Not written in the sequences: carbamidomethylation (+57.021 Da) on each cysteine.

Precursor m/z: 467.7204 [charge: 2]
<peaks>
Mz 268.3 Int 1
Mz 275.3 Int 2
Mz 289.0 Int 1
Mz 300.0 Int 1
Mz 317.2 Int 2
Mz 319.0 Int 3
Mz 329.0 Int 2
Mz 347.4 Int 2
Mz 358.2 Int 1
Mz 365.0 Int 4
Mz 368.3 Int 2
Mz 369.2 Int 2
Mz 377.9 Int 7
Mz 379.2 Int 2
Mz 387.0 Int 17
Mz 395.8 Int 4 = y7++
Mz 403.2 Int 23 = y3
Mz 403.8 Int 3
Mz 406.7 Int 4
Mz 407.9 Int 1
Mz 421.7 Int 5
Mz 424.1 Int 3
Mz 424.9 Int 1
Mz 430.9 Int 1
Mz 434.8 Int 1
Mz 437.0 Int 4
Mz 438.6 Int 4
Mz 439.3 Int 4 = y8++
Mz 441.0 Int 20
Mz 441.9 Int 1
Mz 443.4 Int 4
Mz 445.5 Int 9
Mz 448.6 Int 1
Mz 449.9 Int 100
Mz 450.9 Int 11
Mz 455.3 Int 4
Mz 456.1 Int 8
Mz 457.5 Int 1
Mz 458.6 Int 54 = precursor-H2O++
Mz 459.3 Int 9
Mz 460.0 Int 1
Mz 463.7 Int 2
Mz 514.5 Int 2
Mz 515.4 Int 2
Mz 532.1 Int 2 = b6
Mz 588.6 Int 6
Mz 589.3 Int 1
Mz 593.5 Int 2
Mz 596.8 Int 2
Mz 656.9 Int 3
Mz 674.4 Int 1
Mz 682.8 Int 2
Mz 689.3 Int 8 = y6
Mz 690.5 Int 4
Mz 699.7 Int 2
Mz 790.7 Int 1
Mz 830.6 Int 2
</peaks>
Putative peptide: GSTTNANNR
Match probability: 98%
Monoisotopic mass: 933.4264 Da
Precursor error: -0.2 ppm
Explained intensity: 26%
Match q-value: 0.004

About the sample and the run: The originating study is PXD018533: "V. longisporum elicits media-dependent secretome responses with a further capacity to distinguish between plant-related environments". Origin (species): Verticillium longisporum. Conditions of this sample: strain: Vl43; material: culture supernatant (exoproteome); medium: simulated xylem medium; time: 4 days in test medium after 4 days pre-culture. Proteolysis was carried out with trypsin. Which instrument and fragmentation? LTQ Orbitrap Velos and CID. Low-resolution MS/MS; allow 0.5 m/z on fragment masses.